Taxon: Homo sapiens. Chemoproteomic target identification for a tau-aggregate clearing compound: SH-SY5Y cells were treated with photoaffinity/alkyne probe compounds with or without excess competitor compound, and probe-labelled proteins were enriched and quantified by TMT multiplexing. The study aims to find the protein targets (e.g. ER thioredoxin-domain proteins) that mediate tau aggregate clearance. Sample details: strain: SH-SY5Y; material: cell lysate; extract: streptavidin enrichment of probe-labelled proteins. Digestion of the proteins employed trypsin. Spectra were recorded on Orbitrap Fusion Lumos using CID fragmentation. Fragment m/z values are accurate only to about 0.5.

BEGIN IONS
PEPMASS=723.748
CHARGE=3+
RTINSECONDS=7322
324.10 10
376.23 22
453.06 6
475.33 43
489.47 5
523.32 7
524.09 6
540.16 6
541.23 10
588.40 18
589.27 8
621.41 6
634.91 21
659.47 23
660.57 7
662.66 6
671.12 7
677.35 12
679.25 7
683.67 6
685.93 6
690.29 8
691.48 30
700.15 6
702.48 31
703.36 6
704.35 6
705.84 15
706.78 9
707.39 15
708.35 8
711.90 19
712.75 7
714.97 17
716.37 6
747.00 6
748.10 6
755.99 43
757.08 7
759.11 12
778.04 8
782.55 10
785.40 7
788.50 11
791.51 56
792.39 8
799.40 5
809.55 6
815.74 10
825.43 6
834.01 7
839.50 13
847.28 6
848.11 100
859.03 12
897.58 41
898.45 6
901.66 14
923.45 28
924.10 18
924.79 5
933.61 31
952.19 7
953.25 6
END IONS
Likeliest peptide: WHESIK(+229.16)EELEALVK(+229.16)
Certainty: 0.99
PTMs: a TMT 6/10/11-plex tag on K6 and a TMT 6/10/11-plex tag on K14
Intensity explained: 57%
Cleavages seen: 10 of 13
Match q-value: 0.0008
Organism: Homo sapiens
Ions assigned:
mz,ion
376.23,y1
475.33,y2
588.40,y3
659.47,y4
788.50,y5
901.66,y6
759.11,y9++
815.74,y10++
859.03,y11++
923.45,y12++
324.10,b2
540.16,b4
634.91,b8++
691.48,b9++
755.99,b10++
791.51,b11++
848.11,b12++
897.58,b13++
782.55,b11-H2O++
589.27,y3 M+1
660.57,y4 M+1